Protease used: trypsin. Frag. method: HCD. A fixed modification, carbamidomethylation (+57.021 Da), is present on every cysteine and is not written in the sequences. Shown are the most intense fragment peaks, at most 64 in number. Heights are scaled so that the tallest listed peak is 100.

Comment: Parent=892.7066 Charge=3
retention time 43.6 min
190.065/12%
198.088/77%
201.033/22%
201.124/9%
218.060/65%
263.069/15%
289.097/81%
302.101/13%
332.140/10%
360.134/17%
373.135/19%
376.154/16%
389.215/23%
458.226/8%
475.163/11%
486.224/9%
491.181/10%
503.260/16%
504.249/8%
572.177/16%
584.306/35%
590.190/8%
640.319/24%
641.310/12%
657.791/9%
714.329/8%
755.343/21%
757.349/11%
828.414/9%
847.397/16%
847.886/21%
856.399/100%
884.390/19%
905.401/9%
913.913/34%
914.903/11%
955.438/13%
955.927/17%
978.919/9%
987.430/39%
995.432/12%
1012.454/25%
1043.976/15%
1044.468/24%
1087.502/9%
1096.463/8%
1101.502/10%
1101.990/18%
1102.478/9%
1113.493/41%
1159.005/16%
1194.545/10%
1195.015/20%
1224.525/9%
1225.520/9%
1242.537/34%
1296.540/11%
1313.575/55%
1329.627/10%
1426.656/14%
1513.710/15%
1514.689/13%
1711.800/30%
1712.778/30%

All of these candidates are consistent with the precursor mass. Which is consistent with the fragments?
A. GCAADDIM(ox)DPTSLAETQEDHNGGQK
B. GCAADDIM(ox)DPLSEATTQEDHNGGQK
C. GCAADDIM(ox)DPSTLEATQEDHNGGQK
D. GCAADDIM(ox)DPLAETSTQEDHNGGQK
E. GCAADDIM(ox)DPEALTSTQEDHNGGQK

Best fit: A
b and y ion matches: 24 for A, 19 for B, 21 for C, 19 for D and 19 for E.

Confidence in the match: confident
Fragment ions:
y4 389.215
y5 503.260
y6 640.319
y7 755.343
y8 884.390
y9 1012.454
y10 1113.493
y11 1242.537
y12 1313.575
y13 1426.656
y14 1513.710
y14^2+ 757.349
y16 1711.800
y16^2+ 856.399
y17^2+ 913.913
y18^2+ 987.430
y19^2+ 1043.976
y20^2+ 1101.502
y21^2+ 1159.005
b2 218.060
b3 289.097
b4 360.134
b5 475.163
b6 590.190
y9-NH3 995.432
y10-NH3 1096.463
y11-H2O 1224.525
y11-NH3 1225.520
y12-NH3 1296.540
y16-H2O^2+ 847.397
y16-NH3^2+ 847.886
y17-NH3^2+ 905.401
y18-CH4SO^2+ 955.438
y18-NH3^2+ 978.919
b6-H2O 572.177
a2 190.065
a4 332.140
SL internal 201.124
M(ox)D internal 263.069
ADD internal 302.101
QED internal 373.135
DIM(ox) internal 376.154
DDIM(ox) internal 491.181